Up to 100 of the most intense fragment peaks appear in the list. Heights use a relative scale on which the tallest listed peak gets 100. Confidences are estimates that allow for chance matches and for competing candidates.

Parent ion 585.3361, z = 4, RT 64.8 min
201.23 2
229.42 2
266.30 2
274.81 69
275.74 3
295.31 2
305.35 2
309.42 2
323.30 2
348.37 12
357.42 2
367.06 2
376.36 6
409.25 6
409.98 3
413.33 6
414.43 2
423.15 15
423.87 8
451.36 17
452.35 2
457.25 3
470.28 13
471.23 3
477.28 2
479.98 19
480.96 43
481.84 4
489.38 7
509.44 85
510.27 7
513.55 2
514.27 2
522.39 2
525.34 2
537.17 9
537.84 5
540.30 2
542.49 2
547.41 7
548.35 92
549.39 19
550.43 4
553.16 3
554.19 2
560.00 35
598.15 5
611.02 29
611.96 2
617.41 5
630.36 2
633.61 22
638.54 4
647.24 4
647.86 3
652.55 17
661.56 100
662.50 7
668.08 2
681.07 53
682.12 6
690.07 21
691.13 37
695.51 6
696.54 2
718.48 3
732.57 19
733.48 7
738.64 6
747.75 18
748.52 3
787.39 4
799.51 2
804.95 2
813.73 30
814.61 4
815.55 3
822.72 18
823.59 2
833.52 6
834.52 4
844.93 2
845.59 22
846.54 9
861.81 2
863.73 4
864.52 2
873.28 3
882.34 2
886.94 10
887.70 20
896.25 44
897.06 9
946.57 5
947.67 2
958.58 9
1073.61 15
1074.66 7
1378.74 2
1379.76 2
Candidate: [+304.2054]-ALQDILDFTGPPAFPK[+304.2054] (99%)
Mods: an iTRAQ 8-plex tag on the N-terminus and an iTRAQ 8-plex tag on K16 | Formula: C96[13C]14H172N24[15N]2O29 | Calculated mass: 2337.3194 Da | Precursor mass error: -1.8 ppm | Matched intensity: 78% | Cleavages seen: 14 of 15 | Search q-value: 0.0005 | Source protein: MAP7 domain-containing protein 2 (Map7d2, D4A4L4) | Order not shown by the fragments: P12-A13
Interpreted peaks: [(274.81, "y2^2+"), (348.37, "a1 or y3^2+"), (376.36, "b1"), (451.36, "y1"), (452.35, "y1 M+1"), (479.98, "b6^2+"), (480.96, "y6^2+"), (489.38, "b2"), (509.44, "y7^2+"), (548.35, "y2"), (549.39, "y2 M+1"), (560.00, "y8^2+"), (611.02, "b8^2+"), (617.41, "b3"), (633.61, "y9^2+"), (652.55, "b9-18^2+"), (661.56, "b9^2+"), (681.07, "b10-18^2+"), (690.07, "b10^2+"), (691.13, "y10^2+"), (695.51, "y3"), (696.54, "y3 M+1"), (732.57, "b4"), (733.48, "b4 M+1"), (747.75, "y11^2+"), (813.73, "b13-18^2+"), (822.72, "b13^2+"), (845.59, "b5 or y5-18"), (863.73, "y5"), (886.94, "b14-18^2+"), (896.25, "b14^2+"), (958.58, "b6"), (1073.61, "b7"), (1074.66, "b7 M+1"), (1378.74, "b10"), (1379.76, "b10 M+1")]

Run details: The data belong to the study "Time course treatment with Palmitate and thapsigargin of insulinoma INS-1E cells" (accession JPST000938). Source species: Rattus rattus. The enzyme used for digestion was trypsin. Note that the data were acquired on LTQ Orbitrap Velos with CID fragmentation. Fragment tolerance: 0.5 m/z.